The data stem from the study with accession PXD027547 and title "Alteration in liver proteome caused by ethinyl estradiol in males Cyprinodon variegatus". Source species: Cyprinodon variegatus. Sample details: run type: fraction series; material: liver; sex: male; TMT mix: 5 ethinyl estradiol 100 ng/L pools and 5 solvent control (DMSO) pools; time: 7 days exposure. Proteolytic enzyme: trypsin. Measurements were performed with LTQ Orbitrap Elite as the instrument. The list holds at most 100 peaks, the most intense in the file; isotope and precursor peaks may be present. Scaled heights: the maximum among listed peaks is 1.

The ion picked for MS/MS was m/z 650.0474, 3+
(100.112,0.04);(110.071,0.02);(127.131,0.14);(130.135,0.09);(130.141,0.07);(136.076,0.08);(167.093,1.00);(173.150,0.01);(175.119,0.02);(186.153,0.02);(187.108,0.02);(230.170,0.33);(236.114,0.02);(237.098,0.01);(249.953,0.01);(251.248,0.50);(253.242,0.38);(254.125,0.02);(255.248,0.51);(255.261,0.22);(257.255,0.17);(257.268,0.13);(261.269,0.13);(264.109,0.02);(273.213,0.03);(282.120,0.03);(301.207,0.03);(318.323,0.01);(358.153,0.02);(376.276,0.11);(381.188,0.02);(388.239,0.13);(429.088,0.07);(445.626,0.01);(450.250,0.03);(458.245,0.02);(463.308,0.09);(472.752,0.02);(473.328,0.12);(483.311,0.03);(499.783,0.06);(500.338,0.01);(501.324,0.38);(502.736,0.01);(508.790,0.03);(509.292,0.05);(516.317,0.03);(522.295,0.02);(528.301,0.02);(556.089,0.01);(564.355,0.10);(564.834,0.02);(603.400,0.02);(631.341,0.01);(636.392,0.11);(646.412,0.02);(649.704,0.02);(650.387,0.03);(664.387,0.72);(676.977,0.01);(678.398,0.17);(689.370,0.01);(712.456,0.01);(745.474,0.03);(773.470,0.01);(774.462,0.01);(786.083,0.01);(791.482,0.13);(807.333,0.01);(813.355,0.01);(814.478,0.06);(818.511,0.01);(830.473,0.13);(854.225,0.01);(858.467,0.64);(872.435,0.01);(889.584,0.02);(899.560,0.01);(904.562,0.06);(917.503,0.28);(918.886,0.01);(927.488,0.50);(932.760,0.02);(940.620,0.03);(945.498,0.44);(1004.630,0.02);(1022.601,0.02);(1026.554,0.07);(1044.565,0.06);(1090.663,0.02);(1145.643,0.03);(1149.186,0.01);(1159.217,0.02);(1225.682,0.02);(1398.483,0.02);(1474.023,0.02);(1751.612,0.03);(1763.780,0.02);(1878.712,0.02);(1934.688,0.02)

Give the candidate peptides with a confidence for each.
(+229.16)-ASIYH(+57.02)SVIINTSK(+229.16) (90%)

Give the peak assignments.
y1 (376.276), y2 (463.308), y3 (564.355), y4 (678.398), y5 (791.482), y6 (904.562), y8 (1090.663), b1 (301.207), b2 (388.239), b3 (501.324), b4 (664.387), b5 (858.467), b6 (945.498), b7 (1044.565), y5-18 (773.470), y5-17 (774.462), b3-18 (483.311), b6-18 (927.488), b7-18 (1026.554), a1 (273.213), a3 (473.328), a4 (636.392), a5 (830.473), a6 (917.503), internal-SV (187.108), internal-H(+57.02)S-28 (254.125), internal-H(+57.02)S-18 (264.109), internal-H(+57.02)S (282.120), internal-YH(+57.02) (358.153), internal-H(+57.02)SV (381.188), immonium H (110.071), immonium Y (136.076), whole tag (230.170), reporter (127.131), reporter (130.135), reporter (130.141)

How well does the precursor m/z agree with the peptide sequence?
Error +0.4 ppm vs. calculated m/z 650.0471.

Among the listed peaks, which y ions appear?
y1, y2, y3, y4, y5, y6 and y8.

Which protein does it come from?
Flavin-containing monooxygenase (A0A3Q2FPE0), residues 52 to 64.

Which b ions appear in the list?
b1, b2, b3, b4, b5, b6 and b7.